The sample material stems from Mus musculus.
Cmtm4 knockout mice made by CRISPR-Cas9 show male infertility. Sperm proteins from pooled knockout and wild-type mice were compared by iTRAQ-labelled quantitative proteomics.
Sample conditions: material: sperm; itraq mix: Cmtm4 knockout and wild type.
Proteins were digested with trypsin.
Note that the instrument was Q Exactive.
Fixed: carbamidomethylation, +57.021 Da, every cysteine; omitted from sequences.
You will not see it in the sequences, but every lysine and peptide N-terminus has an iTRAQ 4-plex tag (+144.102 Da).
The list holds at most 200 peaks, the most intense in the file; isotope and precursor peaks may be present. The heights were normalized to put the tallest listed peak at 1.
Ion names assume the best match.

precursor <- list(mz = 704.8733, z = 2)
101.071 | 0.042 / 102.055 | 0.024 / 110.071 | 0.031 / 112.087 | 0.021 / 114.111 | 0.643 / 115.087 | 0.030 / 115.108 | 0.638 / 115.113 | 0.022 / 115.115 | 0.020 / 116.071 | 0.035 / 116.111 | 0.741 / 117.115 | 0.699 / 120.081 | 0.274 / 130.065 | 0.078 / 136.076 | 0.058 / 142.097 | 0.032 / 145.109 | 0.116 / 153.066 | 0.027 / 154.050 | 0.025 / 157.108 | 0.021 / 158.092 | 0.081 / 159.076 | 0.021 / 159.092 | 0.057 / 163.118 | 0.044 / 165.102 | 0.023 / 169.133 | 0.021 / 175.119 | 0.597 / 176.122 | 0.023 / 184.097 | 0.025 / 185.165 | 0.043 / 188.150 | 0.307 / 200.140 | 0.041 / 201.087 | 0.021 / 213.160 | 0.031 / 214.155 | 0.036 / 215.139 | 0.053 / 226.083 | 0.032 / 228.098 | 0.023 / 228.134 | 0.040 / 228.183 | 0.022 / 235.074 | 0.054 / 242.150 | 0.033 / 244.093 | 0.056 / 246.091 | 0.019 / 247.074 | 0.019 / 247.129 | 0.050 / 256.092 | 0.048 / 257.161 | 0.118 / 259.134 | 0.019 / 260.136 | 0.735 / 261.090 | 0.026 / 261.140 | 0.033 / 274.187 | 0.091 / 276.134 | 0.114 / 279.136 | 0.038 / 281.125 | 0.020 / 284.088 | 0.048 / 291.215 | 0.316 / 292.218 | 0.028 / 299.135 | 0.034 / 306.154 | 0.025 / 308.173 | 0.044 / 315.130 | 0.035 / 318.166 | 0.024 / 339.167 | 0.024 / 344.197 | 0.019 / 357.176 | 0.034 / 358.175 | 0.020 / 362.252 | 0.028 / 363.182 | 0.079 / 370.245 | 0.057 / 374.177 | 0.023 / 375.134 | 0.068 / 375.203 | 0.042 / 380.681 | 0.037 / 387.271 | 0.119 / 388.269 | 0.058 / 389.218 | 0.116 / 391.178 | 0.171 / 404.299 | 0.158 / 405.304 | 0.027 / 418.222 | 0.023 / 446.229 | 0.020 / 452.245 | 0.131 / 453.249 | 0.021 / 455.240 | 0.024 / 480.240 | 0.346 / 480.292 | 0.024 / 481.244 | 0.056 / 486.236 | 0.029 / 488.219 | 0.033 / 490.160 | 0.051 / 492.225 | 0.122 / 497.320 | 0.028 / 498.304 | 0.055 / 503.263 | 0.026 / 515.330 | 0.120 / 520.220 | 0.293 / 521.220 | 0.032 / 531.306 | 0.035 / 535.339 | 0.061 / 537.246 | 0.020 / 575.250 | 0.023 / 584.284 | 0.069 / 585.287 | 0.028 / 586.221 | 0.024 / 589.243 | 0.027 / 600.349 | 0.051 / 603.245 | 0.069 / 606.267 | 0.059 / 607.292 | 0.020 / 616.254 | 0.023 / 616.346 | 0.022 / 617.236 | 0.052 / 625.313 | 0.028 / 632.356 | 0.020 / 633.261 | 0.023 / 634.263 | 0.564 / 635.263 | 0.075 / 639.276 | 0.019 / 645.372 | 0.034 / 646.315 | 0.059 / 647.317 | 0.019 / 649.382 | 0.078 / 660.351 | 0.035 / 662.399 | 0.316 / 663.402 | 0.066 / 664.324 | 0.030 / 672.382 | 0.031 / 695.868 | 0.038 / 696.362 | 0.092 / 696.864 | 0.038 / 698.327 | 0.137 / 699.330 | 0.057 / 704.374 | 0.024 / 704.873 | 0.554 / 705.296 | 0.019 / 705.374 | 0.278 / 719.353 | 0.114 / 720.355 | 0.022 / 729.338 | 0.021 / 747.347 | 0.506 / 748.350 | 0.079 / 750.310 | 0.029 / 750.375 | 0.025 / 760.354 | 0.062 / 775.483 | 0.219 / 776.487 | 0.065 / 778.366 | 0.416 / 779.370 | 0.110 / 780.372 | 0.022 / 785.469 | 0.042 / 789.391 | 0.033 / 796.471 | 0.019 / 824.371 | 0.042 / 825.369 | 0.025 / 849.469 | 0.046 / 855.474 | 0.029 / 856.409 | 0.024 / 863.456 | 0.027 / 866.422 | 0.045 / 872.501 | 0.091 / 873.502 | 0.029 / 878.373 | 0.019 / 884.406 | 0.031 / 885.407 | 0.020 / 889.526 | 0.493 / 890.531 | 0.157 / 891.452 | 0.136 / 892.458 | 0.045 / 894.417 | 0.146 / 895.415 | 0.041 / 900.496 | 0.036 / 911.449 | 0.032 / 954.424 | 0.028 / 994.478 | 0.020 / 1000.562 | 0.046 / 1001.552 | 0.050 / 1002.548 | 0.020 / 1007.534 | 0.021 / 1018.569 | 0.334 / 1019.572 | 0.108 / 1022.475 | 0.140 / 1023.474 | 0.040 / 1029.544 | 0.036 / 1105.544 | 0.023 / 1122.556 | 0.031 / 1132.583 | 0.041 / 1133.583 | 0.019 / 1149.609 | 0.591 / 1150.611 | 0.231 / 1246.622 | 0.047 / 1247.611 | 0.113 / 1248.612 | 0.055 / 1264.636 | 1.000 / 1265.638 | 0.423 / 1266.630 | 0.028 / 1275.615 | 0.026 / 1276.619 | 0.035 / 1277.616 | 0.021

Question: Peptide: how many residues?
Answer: Residues: 10.

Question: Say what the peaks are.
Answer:
175.12	y1 +R
274.19	y2 +V
387.27	y3 +L
515.33	y4 +Q
662.40	y5 +F
775.48	y6 +L
889.53	y7 +N
1018.57	y8 +E
1149.61	y9 +M
260.14	b1 +D
391.18	b2 +M
520.22	b3 +E
634.26	b4 +N
747.35	b5 +L
894.42	b6 +F
1022.48	b7 +Q
157.11	y1-H2O
158.09	y1-NH3
257.16	y2-NH3
370.25	y3-NH3
497.32	y4-H2O
498.30	y4-NH3
645.37	y5-NH3
872.50	y7-NH3
1000.56	y8-H2O
1132.58	y9-NH3
616.25	b4-H2O
617.24	b4-NH3
729.34	b5-H2O
363.18	a2
492.23	a3
606.27	a4
719.35	a5
866.42	a6
994.48	a7
695.87	precursor-H2O++
696.36	precursor-NH3++
704.87	precursor++
185.17	internal LV-CO
200.14	internal NL-CO
213.16	internal LV
214.16	internal QL-CO
226.08	internal EN-H2O
228.13	internal NL
242.15	internal QL
244.09	internal EN
261.09	internal ME
276.13	internal FQ
339.17	internal ENL-H2O
357.18	internal ENL
375.13	internal MEN
375.20	internal NLF
389.22	internal LFQ
488.22	internal MENL
503.26	internal NLFQ
101.07	Q immonium
102.06	E immonium
112.09	R-NH3 immonium
120.08	F immonium
145.11	whole tag
114.11	reporter
115.11	reporter
115.11	reporter
115.12	reporter
116.11	reporter
117.12	reporter
176.12	y1 isotope
261.14	b1 isotope
521.22	b3 isotope
635.26	b4 isotope
663.40	y5 isotope
696.86	precursor-NH3++ isotope
705.37	precursor++ isotope
720.36	a5 isotope
748.35	b5 isotope
776.49	y6 isotope
873.50	y7-NH3 isotope
890.53	y7 isotope
895.42	b6 isotope
1019.57	y8 isotope
1023.47	b7 isotope
1133.58	y9-NH3 isotope
1150.61	y9 isotope

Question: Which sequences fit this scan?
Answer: DMENLFQLVR
ID confidence: secure

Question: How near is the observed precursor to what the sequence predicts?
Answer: Calculated m/z: 704.8724; error: +1.3 ppm.

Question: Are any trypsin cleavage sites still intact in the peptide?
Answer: Zero.

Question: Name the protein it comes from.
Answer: ATP-dependent (S)-NAD(P)H-hydrate dehydratase (Naxd, Q9CZ42), residues 45 to 54.